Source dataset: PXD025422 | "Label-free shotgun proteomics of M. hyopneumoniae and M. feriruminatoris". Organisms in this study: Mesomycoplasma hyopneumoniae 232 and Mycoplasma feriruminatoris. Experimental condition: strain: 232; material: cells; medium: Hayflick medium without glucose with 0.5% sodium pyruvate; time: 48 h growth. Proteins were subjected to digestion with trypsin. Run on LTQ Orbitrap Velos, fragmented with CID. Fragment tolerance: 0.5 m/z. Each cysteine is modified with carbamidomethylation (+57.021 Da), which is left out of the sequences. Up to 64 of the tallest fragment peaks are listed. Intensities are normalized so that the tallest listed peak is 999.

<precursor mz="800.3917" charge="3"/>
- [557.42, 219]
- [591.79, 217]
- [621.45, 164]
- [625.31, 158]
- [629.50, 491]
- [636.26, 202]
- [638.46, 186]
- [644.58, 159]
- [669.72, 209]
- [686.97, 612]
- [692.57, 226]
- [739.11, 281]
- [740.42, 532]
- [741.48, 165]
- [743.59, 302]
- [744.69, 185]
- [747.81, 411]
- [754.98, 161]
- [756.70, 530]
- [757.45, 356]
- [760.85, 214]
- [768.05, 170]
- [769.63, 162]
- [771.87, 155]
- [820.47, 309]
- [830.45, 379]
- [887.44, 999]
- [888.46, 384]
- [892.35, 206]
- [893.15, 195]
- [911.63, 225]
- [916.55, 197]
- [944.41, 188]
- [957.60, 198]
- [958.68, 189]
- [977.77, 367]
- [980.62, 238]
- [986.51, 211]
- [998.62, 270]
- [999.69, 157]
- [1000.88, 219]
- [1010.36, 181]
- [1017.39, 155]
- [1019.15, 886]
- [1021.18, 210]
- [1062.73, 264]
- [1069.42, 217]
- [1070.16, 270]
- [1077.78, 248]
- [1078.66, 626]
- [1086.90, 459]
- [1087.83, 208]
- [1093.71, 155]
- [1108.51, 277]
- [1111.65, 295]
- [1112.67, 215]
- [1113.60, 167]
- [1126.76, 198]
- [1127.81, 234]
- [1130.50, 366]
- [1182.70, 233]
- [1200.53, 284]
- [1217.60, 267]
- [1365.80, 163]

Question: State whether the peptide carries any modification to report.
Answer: None.

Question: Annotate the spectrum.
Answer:
- y7, 887.44
- b19++, 1019.15
- y6, 740.42
- y20++, 1086.90
- y7 iso1, 888.46
- b16++, 830.45
- y9, 1130.50
- b11, 1111.65
- y10-NH3, 1200.53
- b10, 998.62
- y10, 1217.60
- b20++, 1062.73
- b10-H2O, 980.62
- b12, 1182.70
- b14++ or y12-H2O++, 692.57
- b9, 911.63
- b11 iso1, 1112.67
- y18++, 986.51
- b6, 638.46
- y6 iso1, 741.48
- b6-NH3, 621.45
- b14-H2O, 1365.80
- y5, 625.31
- b10 iso1, 999.69
- b11-H2O, 1093.71

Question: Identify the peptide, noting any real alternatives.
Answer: LINSPISSVSLASNEFDDFSEK
Assignment confidence: almost certain, 99%
Runners-up: nothing close

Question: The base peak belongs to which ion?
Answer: m/z 887.44 is due to y7, that is, the last 7 residues (FDDFSEK), charge 1+.

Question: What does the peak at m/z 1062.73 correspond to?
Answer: m/z 1062.73 is identified as b20++, representing the first 20 residues (LINSPISSVSLASNEFDDFS), charge 2+.